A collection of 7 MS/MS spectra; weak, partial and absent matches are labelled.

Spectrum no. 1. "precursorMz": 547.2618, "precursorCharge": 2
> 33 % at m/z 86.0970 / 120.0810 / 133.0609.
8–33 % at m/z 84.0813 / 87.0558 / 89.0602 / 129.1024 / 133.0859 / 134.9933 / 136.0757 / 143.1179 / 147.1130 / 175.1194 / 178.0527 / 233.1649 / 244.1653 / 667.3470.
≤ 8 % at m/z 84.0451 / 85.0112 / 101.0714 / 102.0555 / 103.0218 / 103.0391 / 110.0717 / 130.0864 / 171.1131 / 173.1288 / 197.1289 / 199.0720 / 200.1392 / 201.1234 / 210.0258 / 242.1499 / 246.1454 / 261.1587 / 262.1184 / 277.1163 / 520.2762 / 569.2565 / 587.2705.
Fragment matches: [(86.10, "imm L/I"), (133.06, "y1"), (120.08, "imm F"), (87.06, "imm N"), (102.06, "imm E"), (569.26, "b5-H2O"), (242.15, "b2"), (262.12, "internal-FN"), (84.05, "imm E-H2O"), (101.07, "a1"), (246.15, "y2"), (587.27, "b5"), (277.12, "internal-EF")]
Top hit: QLESEFNIN, 95%

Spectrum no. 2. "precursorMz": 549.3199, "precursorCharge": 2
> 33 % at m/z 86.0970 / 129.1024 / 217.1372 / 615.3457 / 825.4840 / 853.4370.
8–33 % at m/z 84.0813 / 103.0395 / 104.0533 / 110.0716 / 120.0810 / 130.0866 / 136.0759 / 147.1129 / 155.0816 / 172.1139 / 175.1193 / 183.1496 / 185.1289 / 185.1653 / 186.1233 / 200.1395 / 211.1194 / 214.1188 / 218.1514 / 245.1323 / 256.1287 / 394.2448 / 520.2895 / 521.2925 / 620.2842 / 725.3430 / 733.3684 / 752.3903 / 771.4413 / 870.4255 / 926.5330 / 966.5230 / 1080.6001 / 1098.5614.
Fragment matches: [(615.35, "y6"), (129.10, "y1-H2O"), (86.10, "imm L/I"), (825.48, "y8"), (147.11, "y1"), (84.08, "imm K-NH3"), (130.09, "y1-NH3"), (256.13, "b2-NH3"), (926.53, "y9")]
Top hit: (+43.01)-KTPIPSLGNK, 40% / other, 60%

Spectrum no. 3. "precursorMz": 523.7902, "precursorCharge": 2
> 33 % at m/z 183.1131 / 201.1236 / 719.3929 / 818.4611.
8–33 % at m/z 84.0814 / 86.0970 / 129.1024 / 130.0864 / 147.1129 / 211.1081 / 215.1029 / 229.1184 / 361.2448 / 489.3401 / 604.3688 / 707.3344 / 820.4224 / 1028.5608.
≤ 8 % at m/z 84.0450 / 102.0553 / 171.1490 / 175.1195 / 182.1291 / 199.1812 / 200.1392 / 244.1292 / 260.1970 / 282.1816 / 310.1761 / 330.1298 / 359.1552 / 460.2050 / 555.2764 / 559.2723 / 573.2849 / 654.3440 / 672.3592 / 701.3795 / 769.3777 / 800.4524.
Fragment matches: [(201.12, "a2"), (818.46, "y7"), (719.39, "y6"), (129.10, "y1-H2O"), (147.11, "y1"), (229.12, "b2"), (604.37, "y5"), (211.11, "b2-H2O"), (130.09, "y1-NH3"), (86.10, "imm L/I"), (84.08, "imm K-NH3"), (361.24, "y3"), (489.34, "y4"), (215.10, "internal-VD"), (102.06, "a1"), (701.38, "y6-H2O"), (310.18, "b3-H2O"), (260.20, "y2"), (800.45, "y7-H2O"), (244.13, "internal-DK"), (769.38, "b7-H2O"), (460.21, "internal-DDKT"), (359.16, "internal-DDK"), (330.13, "internal-VDD"), (84.05, "imm E-H2O")]
Top hit: EVVDDKTLK, 99%

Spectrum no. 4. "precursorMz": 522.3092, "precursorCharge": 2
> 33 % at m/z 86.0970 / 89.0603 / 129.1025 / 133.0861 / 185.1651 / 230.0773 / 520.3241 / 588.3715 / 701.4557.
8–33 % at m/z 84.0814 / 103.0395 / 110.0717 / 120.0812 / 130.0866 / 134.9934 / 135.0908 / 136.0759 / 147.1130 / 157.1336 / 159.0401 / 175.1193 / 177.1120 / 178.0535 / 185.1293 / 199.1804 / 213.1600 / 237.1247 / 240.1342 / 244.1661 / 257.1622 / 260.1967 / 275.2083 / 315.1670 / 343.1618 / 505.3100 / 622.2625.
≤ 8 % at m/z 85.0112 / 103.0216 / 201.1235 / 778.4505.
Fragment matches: [(86.10, "imm L/I"), (230.08, "b2"), (129.10, "y1-H2O"), (588.37, "y5"), (701.46, "y6"), (343.16, "b3"), (147.11, "y1"), (84.08, "imm K-NH3"), (275.21, "y2"), (130.09, "y1-NH3"), (315.17, "a3"), (159.04, "b1")]
Top hit: (+43.01)-DALIAIEKK, 80% / other, 20%

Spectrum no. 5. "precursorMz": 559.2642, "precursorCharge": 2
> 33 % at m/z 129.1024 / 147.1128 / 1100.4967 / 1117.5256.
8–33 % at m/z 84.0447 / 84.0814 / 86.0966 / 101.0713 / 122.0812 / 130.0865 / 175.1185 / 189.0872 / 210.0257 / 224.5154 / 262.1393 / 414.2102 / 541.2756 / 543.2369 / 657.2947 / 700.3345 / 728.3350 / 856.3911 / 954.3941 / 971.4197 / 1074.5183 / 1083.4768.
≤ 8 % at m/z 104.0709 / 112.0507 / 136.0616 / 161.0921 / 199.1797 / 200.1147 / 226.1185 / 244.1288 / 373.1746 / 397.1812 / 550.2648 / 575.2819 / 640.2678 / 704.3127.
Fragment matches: [(1117.53, "precursor"), (129.10, "y1-H2O"), (147.11, "y1"), (262.14, "y2"), (84.08, "imm K-NH3"), (728.34, "b7"), (130.09, "y1-NH3"), (856.39, "b8"), (101.07, "imm Q"), (657.29, "b6"), (971.42, "b9"), (414.21, "b3"), (954.39, "b9-NH3"), (700.33, "a7"), (84.04, "imm E-H2O"), (373.17, "y3-NH3"), (200.11, "b1"), (640.27, "b6-NH3"), (575.28, "y6"), (397.18, "b3-NH3"), (244.13, "y2-H2O"), (550.26, "precursor-H2O²⁺")]
Top hit: (+43.01)-RVDEGGAQDK, 90%

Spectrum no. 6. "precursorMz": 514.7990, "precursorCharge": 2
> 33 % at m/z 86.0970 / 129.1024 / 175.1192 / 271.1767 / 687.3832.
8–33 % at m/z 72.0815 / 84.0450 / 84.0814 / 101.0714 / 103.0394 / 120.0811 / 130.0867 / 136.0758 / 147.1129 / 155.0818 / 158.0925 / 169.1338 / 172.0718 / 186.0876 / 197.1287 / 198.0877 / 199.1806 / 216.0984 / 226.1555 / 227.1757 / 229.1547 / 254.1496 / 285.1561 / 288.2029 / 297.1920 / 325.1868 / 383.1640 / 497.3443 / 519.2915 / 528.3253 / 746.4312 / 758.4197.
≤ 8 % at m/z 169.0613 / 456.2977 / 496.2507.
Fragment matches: [(271.18, "b2"), (129.10, "y1-H2O"), (687.38, "y7"), (519.29, "y5"), (84.08, "imm K-NH3"), (72.08, "imm V"), (147.11, "y1"), (120.08, "imm F"), (254.15, "b2-NH3"), (758.42, "y8"), (325.19, "b3-NH3"), (130.09, "y1-NH3")]
Top hit: (+43.01)-KVAPAPFGAK, 20% / K(+43.01)VAPAPFGAK, 15% / other, 65%
Too few site-determining ions to place the modification firmly.

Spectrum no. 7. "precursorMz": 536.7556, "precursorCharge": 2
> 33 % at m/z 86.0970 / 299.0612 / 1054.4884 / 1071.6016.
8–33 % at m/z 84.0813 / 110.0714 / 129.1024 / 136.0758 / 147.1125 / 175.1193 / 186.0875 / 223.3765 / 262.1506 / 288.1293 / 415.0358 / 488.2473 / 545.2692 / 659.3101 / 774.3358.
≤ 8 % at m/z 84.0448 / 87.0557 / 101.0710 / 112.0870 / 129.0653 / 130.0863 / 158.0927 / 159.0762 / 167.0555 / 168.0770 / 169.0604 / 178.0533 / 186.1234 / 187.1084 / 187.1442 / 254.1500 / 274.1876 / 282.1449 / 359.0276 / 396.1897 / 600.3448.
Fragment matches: [(86.10, "imm L/I"), (545.27, "y5"), (659.31, "y6"), (175.12, "y1"), (262.15, "y2"), (774.34, "y7"), (186.09, "b2"), (488.25, "y4"), (158.09, "a2"), (168.08, "b2-H2O"), (101.07, "a1"), (396.19, "b4-H2O"), (84.04, "imm E-H2O"), (112.09, "imm R-NH3"), (282.14, "b3-NH3"), (87.06, "imm N"), (169.06, "b2-NH3")]
Top hit: QGLDNGPESR, 99%

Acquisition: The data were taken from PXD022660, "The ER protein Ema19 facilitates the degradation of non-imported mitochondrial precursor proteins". Species in the dataset: Chlamydomonas reinhardtii and Saccharomyces cerevisiae. The protease here was trypsin. Instrument = Q Exactive HF. The peak lists were processed by MaxQuant, which moves fragments of known charge to their 1+ m/z.